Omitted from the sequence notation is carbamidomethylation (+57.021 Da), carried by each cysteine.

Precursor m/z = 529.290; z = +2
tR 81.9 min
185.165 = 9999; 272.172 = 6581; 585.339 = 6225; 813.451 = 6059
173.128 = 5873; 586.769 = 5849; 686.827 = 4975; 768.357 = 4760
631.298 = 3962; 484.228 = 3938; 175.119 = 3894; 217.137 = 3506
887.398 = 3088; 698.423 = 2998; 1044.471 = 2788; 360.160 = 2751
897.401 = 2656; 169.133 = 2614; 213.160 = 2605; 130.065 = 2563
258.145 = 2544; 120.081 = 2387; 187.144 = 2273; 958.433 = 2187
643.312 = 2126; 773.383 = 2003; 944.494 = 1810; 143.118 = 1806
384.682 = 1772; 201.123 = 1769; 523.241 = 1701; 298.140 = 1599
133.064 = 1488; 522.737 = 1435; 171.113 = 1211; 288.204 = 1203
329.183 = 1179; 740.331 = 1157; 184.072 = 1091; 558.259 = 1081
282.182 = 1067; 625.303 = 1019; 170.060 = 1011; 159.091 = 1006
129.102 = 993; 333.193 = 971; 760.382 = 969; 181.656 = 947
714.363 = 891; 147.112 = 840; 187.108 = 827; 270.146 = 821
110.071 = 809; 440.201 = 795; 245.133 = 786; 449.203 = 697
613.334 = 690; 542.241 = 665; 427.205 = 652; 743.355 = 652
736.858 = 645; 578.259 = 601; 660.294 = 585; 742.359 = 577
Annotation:
585.339,y5
813.451,y7
175.119,y1
217.137,a2
698.423,y6
360.160,b3
944.494,y8
298.140,internal-PAE
288.204,y2
282.182,internal-LPA
245.133,b2
Top hit: IMDLPAEIR, very high
Intensity explained: 23%
Backbone bonds with an ion: 6 of 8
Source protein: Long-chain-fatty-acid--CoA ligase FadD13 (fadD12, O06831)
Position in protein: 293-301
Species: Mycobacterium tuberculosis
Order not shown by the fragments: P5-E7
Apparently also in the isolation window: IVSIGAFEHFGHDR/3 at m/z 528.94, with b2 213.160, y3 427.205, y4 484.228, y5 631.298, y6 768.357, y7 897.401, y8 1044.471

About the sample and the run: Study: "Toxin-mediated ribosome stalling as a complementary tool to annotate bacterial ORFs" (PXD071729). Species sampled: Mycobacterium tuberculosis H37Rv. Proteins were cut into peptides with trypsin. Instrument for these spectra: Orbitrap Eclipse.